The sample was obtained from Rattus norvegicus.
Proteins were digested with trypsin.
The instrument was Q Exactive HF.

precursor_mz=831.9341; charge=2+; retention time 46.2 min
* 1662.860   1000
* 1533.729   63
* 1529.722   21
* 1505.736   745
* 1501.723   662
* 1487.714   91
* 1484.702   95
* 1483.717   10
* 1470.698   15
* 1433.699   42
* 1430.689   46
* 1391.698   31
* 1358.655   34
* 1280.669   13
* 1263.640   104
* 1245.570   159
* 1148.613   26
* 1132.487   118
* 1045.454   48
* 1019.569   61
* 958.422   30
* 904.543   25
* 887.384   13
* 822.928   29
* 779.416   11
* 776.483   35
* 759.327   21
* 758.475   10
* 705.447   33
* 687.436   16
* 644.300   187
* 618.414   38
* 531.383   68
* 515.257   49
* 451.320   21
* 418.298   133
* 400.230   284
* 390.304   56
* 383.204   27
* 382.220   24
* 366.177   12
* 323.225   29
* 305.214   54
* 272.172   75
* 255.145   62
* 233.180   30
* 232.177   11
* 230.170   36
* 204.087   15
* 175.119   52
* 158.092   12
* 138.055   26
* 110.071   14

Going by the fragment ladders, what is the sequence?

Precursor record: m/z 831.9341 | charge 2+ | neutral mass 1661.854 Da.

From a start of water plus a proton (19.018), the y ions read from the C-terminal end:
y1 175.119: +156.101 = R
y2 272.172: +97.053 = P
y3 400.230: +128.058 = Q
y4 515.257: +115.027 = D
y5 644.300: +129.043 = E
y6 759.327: +115.027 = D
y7 887.384: +128.057 = Q
y8 958.422: +71.038 = A
y9 1045.454: +87.032 = S
y10 1132.487: +87.033 = S
y11 1245.570: +113.083 = L/I
Gap from the last y ion to MH+: 417.29 = L/I with the terminal +304.21

b series, read from the N-terminus, beginning at a proton (1.007):
b1 418.298: +417.291 = L/I with the terminal +304.21
b2 531.383: +113.085 = L/I
b3 618.414: +87.031 = S
b4 705.447: +87.033 = S
b5 776.483: +71.036 = A
b6 904.543: +128.060 = Q
b7 1019.569: +115.026 = D
b8 1148.613: +129.044 = E
b9 1263.640: +115.027 = D
b10 1391.698: +128.058 = Q
From the last b ion to the whole peptide (MH+, less water): 253.15 = a mass that would fit P + R

Peptide: [+304.2071]-LLSSAQDEDQPR | calculated mass: 1661.855 Da. Telling L from I takes more than these masses.

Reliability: 99%
Assignments:
175.119,y1
272.172,y2
400.230,y3
515.257,y4
644.300,y5
759.327,y6
887.384,y7
958.422,y8
1045.454,y9
1132.487,y10
1245.570,y11
418.298,b1
531.383,b2
618.414,b3
705.447,b4
776.483,b5
904.543,b6
1019.569,b7
1148.613,b8
1263.640,b9
1391.698,b10
158.092,y1-NH3
255.145,y2-NH3
382.220,y3-H2O
383.204,y3-NH3
687.436,b4-H2O
758.475,b5-H2O
390.304,a1
822.928,p-H2O^2
1662.860,p
305.214,intact tag